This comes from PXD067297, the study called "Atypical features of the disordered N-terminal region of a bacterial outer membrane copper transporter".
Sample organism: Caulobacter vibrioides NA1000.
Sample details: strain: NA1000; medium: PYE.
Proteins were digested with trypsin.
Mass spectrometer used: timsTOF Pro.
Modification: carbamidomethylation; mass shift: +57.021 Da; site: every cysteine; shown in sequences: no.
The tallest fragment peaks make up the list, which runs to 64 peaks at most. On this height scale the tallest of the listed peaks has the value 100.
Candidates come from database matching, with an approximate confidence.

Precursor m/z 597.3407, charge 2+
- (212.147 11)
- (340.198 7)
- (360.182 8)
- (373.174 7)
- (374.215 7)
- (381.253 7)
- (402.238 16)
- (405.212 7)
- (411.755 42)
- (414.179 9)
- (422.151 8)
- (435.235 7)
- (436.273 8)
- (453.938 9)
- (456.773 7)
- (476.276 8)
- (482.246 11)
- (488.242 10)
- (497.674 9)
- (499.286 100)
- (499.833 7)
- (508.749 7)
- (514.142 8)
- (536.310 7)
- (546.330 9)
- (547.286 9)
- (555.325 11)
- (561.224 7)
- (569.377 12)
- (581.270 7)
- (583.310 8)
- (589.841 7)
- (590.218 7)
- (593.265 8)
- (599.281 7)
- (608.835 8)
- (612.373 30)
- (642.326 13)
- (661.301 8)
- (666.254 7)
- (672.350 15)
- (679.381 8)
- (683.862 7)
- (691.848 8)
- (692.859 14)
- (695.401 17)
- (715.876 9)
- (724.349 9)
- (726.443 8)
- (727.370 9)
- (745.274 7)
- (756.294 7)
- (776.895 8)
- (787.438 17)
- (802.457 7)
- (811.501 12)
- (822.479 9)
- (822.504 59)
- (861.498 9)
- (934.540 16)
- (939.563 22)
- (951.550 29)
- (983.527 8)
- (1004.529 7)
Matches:
- ELEPLLPPSAK [99%]
Modified residues: none
Formula: C55H92N12O17
Monoisotopic mass: 1192.6703 Da
Precursor error: -2.9 ppm
Intensity explained: 39%
From protein: 2-polyprenylphenol 6-hydroxylase accessory protein UbiB (ubiB, A0A0H3CCL8)
Residues: 27-37
Ion assignments:
y4	402.238
y5	499.286
y6	612.373
y8	822.504
y8²⁺	411.755
y9	951.550
y9²⁺	476.276
b6	695.401
y9-NH3	934.540